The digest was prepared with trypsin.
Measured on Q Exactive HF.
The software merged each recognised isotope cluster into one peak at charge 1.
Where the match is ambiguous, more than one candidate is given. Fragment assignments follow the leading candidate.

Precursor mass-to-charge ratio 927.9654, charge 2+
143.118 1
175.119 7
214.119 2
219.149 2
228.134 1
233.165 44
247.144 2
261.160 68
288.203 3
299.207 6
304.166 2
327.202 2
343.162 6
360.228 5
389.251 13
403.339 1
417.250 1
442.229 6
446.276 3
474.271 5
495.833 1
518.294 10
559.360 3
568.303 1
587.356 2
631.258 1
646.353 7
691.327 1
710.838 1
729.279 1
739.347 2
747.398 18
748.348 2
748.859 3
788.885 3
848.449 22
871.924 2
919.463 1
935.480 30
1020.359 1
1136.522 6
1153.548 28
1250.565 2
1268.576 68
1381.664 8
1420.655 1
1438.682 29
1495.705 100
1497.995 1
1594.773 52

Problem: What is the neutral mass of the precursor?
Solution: Take the m/z, subtract 1.00728, multiply what remains by 2, and you get 1853.916 Da.

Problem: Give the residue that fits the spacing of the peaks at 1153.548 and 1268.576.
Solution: It works out to 115.028, which fits aspartate (D) (residue mass 115.027).

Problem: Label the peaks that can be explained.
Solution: 175.119 is y1; 214.119 is internal-VGG; 219.149 is internal-FV-CO; 228.134 is internal-GGL; 233.165 is a2; 247.144 is internal-FV; 261.160 is b2; 288.203 is y2; 304.166 is internal-FVG; 327.202 is internal-VGGL; 343.162 is internal-GGLD; 360.228 is b3; 389.251 is y3; 417.250 is b4; 446.276 is a5; 474.271 is b5; 518.294 is y4; 559.360 is a6; 587.356 is b6; 646.353 is y5; 691.327 is y11(2+); 710.838 is y12-H2O(2+); 739.347 is y13-H2O(2+); 747.398 is y6; 748.348 is y13(2+); 788.885 is y14-H2O(2+); 848.449 is y7; 935.480 is y8; 1136.522 is y9-NH3; 1153.548 is y9; 1250.565 is y10-H2O; 1268.576 is y10; 1381.664 is y11; 1438.682 is y12; 1495.705 is y13; 1594.773 is y14

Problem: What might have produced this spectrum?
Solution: LFVGGLDW[Dioxidation]STTQETLR
Assignment confidence: 0.90

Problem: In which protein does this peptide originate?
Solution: DAZ-associated protein 1 (Dazap1, Q9JII5), residues 12 to 27.

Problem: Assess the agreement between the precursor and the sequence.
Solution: Theoretical m/z 927.9652; mass error +0.2 ppm.

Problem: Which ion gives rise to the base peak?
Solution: The peak at m/z 1495.705 is y13: the last 13 residues (GGLDWSTTQETLR), charge 1+.